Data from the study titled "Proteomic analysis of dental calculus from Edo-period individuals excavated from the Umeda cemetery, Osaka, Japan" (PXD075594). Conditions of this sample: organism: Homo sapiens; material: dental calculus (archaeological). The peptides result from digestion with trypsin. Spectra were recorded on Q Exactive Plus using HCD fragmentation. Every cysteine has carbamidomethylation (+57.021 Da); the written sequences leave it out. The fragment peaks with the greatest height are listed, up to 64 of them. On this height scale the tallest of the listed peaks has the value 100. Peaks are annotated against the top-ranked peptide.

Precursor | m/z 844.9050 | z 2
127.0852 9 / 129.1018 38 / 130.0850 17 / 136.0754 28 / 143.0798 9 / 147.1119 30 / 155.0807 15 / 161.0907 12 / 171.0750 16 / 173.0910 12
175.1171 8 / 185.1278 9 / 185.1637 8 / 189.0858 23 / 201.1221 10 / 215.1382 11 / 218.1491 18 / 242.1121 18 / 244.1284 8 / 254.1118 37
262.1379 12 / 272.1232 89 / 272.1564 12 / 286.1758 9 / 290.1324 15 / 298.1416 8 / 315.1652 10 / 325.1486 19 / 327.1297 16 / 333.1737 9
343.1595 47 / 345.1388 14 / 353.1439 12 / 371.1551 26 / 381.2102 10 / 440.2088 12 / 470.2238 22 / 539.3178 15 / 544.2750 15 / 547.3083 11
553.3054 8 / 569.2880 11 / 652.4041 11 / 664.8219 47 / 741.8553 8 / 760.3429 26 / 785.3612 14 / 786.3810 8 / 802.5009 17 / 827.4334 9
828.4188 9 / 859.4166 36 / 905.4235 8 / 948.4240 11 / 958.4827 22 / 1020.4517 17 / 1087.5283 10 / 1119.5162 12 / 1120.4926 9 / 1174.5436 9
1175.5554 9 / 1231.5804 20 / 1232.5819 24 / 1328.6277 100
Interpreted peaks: 147.1119 -> y1 +K, 218.1491 -> y2 +A, 381.2102 -> y3 +Y, 544.2750 -> y4 +Y, 760.3429 -> y6 +TD, 859.4166 -> y7 +V, 958.4827 -> y8 +V, 1087.5283 -> y9 +Q[+0.9840], 1174.5436 -> y10 +S, 1231.5804 -> y11 +G, 1328.6277 -> y12 +P, 664.8219 -> y12 2+, 189.0858 -> b2 +TS, 290.1324 -> b3 +T, 129.1018 -> y1-H2O, 130.0850 -> y1-NH3, 201.1221 -> y2-NH3, 741.8553 -> y14-H2O 2+, 785.3612 -> y15-H2O 2+, 171.0750 -> b2-H2O, 272.1232 -> b3-H2O, 343.1595 -> b4-H2O, 440.2088 -> b5-H2O, 161.0907 -> a2, 262.1379 -> a3, 127.0852 -> PG-CO internal, 155.0807 -> PG internal, 173.0910 -> TA internal, 242.1121 -> PGS internal, 327.1297 -> YY internal, 371.1551 -> PGSQ[+0.9840] internal, 470.2238 -> PGSQ[+0.9840]V internal, 569.2880 -> PGSQ[+0.9840]VV internal, 136.0754 -> immonium Y, 1175.5554 -> y10 isotope, 1232.5819 -> y11 isotope
Rank 1: TSTAPGSQ[+0.9840]VVTDYYAK - confident
Formula: C74H113N17O28
Theoretical neutral mass: 1687.7941 Da
Intensity explained: 72%
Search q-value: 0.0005
Measured neutral mass: 1687.795 Da
Stretches of unproven order: T1-S2, T11-D12